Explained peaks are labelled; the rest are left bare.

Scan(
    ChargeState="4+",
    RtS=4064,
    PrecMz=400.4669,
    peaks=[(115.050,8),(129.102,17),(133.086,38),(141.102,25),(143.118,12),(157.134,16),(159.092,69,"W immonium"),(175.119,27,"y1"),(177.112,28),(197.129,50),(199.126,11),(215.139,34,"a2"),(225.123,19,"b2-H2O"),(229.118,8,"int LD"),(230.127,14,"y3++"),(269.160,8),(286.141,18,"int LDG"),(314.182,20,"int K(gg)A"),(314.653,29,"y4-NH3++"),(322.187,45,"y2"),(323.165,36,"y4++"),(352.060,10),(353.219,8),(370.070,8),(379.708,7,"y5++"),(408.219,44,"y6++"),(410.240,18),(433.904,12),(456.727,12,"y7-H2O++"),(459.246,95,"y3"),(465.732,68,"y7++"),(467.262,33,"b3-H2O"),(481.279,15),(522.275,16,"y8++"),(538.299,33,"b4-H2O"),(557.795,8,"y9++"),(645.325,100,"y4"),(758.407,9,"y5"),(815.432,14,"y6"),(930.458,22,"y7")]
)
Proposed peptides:
1) ELK(gg)ALDGLWHFR (near certain, 99%)
Modified residues: a diglycine remnant of ubiquitin on K3 | Molecular formula: C74H111N21O19 | Calculated mass: 1597.8365 Da | Precursor mass error: +1.2 ppm | Share of listed intensity explained: 73% | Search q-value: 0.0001 | Species: Mus musculus

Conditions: Organism: Mus musculus. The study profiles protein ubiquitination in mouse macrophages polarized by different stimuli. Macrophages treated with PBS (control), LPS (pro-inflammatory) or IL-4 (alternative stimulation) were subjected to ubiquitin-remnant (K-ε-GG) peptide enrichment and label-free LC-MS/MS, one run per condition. Urea lysis, DTT reduction, iodoacetamide alkylation, trypsin digestion, C18 desalting, K-ε-GG antibody enrichment (PTMScan); nanoLC on 30 cm C18 column, Q Exactive Plus data-dependent top 10, positive mode. Experimental condition: material: macrophages; treatment: interleukin-4; extract: K-ε-GG ubiquitin remnant peptide enrichment. Protein cleavage by trypsin. Fragmentation by HCD.